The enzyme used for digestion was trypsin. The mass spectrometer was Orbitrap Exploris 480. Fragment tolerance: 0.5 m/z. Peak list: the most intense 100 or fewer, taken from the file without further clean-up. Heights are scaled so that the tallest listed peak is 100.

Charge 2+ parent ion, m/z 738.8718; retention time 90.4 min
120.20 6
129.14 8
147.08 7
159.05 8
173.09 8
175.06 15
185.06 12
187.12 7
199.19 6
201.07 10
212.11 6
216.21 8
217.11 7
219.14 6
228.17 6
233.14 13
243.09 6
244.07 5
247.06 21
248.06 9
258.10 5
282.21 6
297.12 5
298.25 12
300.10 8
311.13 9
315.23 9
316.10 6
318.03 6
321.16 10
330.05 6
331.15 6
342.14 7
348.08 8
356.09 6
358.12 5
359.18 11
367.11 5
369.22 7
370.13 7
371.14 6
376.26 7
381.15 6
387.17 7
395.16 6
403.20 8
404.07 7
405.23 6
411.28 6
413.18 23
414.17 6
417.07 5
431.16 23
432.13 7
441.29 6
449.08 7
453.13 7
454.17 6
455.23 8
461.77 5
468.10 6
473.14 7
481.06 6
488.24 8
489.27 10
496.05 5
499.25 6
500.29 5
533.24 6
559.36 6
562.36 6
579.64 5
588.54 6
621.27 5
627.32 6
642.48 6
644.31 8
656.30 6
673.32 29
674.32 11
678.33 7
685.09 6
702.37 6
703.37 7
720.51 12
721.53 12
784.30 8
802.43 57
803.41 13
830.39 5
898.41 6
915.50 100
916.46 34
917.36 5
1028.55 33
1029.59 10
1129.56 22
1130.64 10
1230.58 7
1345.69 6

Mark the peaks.
175.06 = y1, 219.14 = a2, 228.17 = y2-H2O, 247.06 = b2, 330.05 = b3-H2O, 342.14 = y3-NH3, 348.08 = b3, 359.18 = y3, 431.16 = b4-H2O, 449.08 = b4, 488.24 = y4, 559.36 = y5, 562.36 = b5, 656.30 = y6-NH3, 673.32 = y6, 674.32 = y6 isotope, 784.30 = y7-H2O, 802.43 = y7, 803.41 = y7 isotope, 898.41 = y8-NH3, 915.50 = y8, 916.46 = y8 isotope, 1028.55 = y9, 1029.59 = y9 isotope, 1129.56 = y10, 1130.64 = y10 isotope, 1230.58 = y11, 1345.69 = y12

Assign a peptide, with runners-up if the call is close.
MDTTILENAELAR
Estimated probability: 99%

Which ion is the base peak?
The signal at m/z 915.50 corresponds to y8, namely the last 8 residues (LENAELAR), charge 1+.